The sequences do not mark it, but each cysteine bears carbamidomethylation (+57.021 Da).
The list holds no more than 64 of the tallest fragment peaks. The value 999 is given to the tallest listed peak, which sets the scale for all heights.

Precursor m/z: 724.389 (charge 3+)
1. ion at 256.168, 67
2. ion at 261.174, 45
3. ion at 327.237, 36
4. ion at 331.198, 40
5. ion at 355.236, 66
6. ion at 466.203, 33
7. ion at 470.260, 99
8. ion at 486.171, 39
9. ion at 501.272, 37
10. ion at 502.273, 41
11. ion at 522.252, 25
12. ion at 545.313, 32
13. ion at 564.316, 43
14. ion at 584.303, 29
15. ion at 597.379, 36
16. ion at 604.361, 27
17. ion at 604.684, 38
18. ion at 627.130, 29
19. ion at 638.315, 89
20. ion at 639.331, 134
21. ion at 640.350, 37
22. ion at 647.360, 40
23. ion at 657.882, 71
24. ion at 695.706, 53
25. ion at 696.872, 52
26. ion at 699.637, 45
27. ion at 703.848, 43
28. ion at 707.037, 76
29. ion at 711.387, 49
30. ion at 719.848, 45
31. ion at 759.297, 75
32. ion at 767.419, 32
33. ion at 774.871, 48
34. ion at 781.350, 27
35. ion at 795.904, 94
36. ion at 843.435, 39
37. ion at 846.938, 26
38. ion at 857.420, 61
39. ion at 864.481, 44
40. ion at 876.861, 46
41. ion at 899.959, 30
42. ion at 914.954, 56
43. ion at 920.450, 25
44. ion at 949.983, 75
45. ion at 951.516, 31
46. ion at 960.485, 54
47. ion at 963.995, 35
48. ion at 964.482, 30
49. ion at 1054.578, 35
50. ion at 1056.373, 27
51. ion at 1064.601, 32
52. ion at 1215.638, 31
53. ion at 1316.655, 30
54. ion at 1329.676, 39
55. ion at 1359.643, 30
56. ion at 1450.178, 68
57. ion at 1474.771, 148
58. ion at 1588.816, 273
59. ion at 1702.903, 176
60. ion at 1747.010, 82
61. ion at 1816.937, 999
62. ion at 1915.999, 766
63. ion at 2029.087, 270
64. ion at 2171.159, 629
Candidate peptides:
1) AALVDINCVK[+86.0368]HIIYVDNK	fairly high
Share of listed intensity explained: 64%
Cleavages seen: 10 of 17
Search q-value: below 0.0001
Source protein: Long-chain-fatty-acid--CoA ligase 4 (Acsl4, Q9QUJ7)
Taxon: Mus musculus
Order taken from the database: V9-K10, Y14-K18
Fragment matches: b3+ (256.168); a4+ (327.237); b4+ (355.236); b5+ (470.260); y8++ (501.272); y5+ (638.315); y10++ (657.882); b13++ (767.419); b8+ (857.420); y7+ (864.481); y14-H2O++ (899.959); y15-NH3++ (949.983); y11+ (1474.771); y12+ (1588.816); y14+ (1816.937); y15+ (1915.999); y16+ (2029.087); precursor+ (2171.159)

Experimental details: The sample was sourced from Mus musculus. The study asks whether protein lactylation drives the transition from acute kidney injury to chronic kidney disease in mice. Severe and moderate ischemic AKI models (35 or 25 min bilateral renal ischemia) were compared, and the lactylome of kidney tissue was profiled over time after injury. Conditions of this sample: material: kidney. Proteins were proteolysed with trypsin. Acquisition instrument: timsTOF Pro. Charge deconvolution was applied to those fragments whose charge was readable.